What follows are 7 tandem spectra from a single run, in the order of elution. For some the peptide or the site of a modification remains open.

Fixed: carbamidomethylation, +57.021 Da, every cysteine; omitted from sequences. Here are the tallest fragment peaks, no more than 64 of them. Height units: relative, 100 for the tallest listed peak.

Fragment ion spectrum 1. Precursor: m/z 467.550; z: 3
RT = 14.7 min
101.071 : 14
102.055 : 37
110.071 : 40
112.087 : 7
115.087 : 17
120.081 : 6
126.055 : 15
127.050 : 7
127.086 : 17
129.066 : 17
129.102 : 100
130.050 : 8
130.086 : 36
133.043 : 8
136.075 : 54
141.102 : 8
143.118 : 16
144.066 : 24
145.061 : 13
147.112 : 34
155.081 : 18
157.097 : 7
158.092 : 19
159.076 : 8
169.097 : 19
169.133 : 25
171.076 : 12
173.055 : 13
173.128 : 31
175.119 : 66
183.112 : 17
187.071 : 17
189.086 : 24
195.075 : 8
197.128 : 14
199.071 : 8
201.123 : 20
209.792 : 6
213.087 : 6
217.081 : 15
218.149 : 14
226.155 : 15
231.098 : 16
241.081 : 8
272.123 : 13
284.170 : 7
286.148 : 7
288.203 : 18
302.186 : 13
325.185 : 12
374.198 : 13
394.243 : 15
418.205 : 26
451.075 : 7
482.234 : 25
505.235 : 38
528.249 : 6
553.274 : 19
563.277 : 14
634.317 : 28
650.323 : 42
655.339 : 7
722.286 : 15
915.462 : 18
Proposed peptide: DTEGM[+15.9949]PVIEEHK
Reliability: 50%
Alternative assignments: something unlisted 50%
Precursor neutral mass: 1399.628 Da
What each peak is: 147.112 is y1 +K, 284.170 is y2 +H, 655.339 is y5 +IEE, 217.081 is b2 +DT, 129.102 is y1-H2O, 130.086 is y1-NH3, 199.071 is b2-H2O, 189.086 is a2, 102.055 is imm(E), 110.071 is imm(H)

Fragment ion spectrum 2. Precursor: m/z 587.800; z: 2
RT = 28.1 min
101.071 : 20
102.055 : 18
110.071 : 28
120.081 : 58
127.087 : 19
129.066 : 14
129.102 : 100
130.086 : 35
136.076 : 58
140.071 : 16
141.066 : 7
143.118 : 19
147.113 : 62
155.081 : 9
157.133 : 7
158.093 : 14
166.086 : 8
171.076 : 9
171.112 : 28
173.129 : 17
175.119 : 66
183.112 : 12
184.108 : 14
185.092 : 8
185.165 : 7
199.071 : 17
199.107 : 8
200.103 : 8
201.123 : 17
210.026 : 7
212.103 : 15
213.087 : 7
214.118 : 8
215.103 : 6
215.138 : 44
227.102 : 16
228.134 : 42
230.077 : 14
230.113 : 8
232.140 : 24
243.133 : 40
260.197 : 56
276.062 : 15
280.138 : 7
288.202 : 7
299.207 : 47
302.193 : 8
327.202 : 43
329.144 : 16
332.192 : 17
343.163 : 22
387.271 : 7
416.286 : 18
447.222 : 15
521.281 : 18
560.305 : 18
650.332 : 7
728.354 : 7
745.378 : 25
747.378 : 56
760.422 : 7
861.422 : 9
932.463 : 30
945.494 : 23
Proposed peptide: IEANPEAGAFR
Reliability: 85%
Alternative assignments: something unlisted 15%
Bonds covered: 6 of 10 | Protein: AP-2 complex subunit alpha (AP1alpha, B7FY75) | Location: 983-993 | Precursor neutral mass: 1173.585 Da
What each peak is: 175.119 is y1 +R, 521.281 is y5, 650.332 is y6 +E, 747.378 is y7 +P, 861.422 is y8 +N, 932.463 is y9 +A, 243.133 is b2 +IE, 158.093 is y1-NH3, 215.138 is a2, 200.103 is int(AGA), 329.144 is int(EAGA), 102.055 is imm(E), 120.081 is imm(F)

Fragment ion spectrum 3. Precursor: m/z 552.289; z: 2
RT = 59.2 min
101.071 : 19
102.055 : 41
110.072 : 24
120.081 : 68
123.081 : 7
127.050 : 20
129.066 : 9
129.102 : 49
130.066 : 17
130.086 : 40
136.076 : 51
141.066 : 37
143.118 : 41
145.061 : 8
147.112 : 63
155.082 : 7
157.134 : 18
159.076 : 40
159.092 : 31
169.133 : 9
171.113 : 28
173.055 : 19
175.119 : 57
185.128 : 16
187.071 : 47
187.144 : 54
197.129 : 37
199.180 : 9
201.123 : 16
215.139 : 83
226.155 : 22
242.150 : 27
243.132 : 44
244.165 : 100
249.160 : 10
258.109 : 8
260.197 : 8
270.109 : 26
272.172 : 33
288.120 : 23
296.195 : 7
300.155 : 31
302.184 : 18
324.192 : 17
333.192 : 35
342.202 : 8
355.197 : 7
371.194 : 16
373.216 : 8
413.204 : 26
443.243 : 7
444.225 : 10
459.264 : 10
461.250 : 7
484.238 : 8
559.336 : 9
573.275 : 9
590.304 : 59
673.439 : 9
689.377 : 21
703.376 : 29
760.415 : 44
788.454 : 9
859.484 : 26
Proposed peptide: GETLLEQWK
Reliability: 98%
Alternative assignments: nothing close
Bonds covered: 6 of 8 | Protein: Uncharacterized protein (PHATRDRAFT_50512, B7GEC0) | Location: 91-99 | Precursor neutral mass: 1102.563 Da
What each peak is: 147.112 is y1 +K, 333.192 is y2 +W, 461.250 is y3 +Q, 703.376 is y5 +LE, 459.264 is y7^2+ +TL, 187.071 is b2 +GE, 288.120 is b3 +T, 129.102 is y1-H2O, 130.086 is y1-NH3, 443.243 is y3-H2O, 444.225 is y3-NH3, 573.275 is y4-NH3, 270.109 is b3-H2O, 159.076 is a2, 371.194 is int(LEQ), 101.071 is imm(Q), 102.055 is imm(E), 159.092 is imm(W)

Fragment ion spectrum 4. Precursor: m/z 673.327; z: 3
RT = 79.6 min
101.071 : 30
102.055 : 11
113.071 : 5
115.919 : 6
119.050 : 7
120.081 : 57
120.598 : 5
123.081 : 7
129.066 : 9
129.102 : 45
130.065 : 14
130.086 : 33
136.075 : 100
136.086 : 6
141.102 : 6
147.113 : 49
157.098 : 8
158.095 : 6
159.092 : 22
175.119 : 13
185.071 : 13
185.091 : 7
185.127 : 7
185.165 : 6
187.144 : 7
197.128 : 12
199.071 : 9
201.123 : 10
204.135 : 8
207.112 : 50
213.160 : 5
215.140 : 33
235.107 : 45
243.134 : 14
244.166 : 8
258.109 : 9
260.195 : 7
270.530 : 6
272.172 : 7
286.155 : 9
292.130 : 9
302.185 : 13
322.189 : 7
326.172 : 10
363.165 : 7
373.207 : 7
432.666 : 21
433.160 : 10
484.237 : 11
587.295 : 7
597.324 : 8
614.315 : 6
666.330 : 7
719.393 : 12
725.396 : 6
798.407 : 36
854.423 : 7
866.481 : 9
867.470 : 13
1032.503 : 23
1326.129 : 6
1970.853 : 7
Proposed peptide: not identified
Precursor neutral mass: 2016.959 Da

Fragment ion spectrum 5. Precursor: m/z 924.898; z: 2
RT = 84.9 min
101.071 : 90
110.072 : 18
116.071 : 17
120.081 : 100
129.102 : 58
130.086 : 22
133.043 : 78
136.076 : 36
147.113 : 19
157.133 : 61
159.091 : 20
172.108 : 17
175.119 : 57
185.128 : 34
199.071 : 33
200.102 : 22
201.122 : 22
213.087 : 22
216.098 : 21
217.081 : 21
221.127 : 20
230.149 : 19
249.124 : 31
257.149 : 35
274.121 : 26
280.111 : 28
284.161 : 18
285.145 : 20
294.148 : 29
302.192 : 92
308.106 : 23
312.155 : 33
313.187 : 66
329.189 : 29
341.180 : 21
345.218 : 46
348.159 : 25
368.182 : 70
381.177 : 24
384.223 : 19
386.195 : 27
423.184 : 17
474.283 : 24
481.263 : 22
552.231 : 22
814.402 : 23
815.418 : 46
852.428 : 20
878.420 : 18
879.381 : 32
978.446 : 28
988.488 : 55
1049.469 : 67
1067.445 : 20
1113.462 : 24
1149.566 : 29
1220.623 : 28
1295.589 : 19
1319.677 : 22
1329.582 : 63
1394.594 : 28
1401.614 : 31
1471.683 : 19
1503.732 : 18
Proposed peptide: ESLCFVAVDFEEEM[+15.9949]K
Reliability: 65%
Alternative assignments: something unlisted 35%
Precursor neutral mass: 1847.781 Da
What each peak is: 147.113 is y1 +K, 294.148 is y2 +M[+15.9949], 423.184 is y3 +E, 552.231 is y4 +E, 1113.462 is y9, 217.081 is b2 +ES, 129.102 is y1-H2O, 130.086 is y1-NH3, 230.149 is y2-CH4SO, 1049.469 is y9-CH4SO, 199.071 is b2-H2O, 312.155 is b3-H2O, 120.081 is imm(F), 133.043 is imm(C(cam))

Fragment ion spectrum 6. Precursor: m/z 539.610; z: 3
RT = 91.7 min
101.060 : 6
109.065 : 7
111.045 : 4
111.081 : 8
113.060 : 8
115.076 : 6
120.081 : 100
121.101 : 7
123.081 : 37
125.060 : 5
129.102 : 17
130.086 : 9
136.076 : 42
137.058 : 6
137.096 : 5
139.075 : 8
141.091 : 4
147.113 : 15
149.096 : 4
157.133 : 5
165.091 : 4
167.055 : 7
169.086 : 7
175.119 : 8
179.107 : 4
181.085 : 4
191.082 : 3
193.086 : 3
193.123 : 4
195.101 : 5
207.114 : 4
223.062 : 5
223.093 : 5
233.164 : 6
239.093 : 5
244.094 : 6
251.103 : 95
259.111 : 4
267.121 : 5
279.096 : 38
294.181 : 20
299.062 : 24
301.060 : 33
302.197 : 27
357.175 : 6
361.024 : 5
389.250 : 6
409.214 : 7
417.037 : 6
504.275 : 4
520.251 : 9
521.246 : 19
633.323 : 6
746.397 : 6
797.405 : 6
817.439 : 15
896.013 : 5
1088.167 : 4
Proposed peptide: EDVSANLAALEDLTR
Reliability: 80%
Alternative assignments: something unlisted 20%
Precursor neutral mass: 1615.808 Da
What each peak is: 175.119 is y1 +R, 389.250 is y3 +LT, 504.275 is y4 +D, 633.323 is y5 +E, 746.397 is y6 +L, 817.439 is y7 +A

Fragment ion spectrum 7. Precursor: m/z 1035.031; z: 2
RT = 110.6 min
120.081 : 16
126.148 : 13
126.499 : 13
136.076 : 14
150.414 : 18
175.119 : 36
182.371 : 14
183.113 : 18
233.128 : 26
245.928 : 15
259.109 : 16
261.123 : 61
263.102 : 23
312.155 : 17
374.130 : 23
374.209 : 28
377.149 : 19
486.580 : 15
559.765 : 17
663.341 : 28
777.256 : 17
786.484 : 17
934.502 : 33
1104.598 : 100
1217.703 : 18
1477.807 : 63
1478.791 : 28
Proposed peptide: LSEFDPYLGIVATPLYDR
Reliability: 90%
Alternative assignments: nothing close
Bonds covered: 6 of 17 | Protein: Amidase domain-containing protein (PTTT1_LOCUS17361, A0A8J9SJV7) | Location: 332-349 | Precursor neutral mass: 2068.047 Da
What each peak is: 175.119 is y1 +R, 663.341 is y5, 934.502 is y8 +VAT, 1104.598 is y10 +GI, 1217.703 is y11 +L, 1477.807 is y13 +PY, 183.113 is b2-H2O, 312.155 is b3-H2O, 233.128 is int(PY-CO), 261.123 is int(PY), 263.102 is int(FD), 374.209 is int(PYL), 120.081 is imm(F), 136.076 is imm(Y)

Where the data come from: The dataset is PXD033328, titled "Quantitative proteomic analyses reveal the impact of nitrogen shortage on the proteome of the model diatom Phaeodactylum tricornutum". The sample originates from Phaeodactylum tricornutum. The study provides a reference proteome of the model diatom Phaeodactylum tricornutum under nitrogen shortage. Cells were grown for 7 days in triplicate flasks in nitrogen-rich (10N10P) or nitrate-free (00N10P) artificial seawater medium, and proteomes were compared by label-free quantitative proteomics. Sample details: strain: Pt1 CCMP2561; material: cells; time: 7 days. enzyme=trypsin. The peptide ions were fragmented by HCD; the mass spectrometer was Q Exactive HF.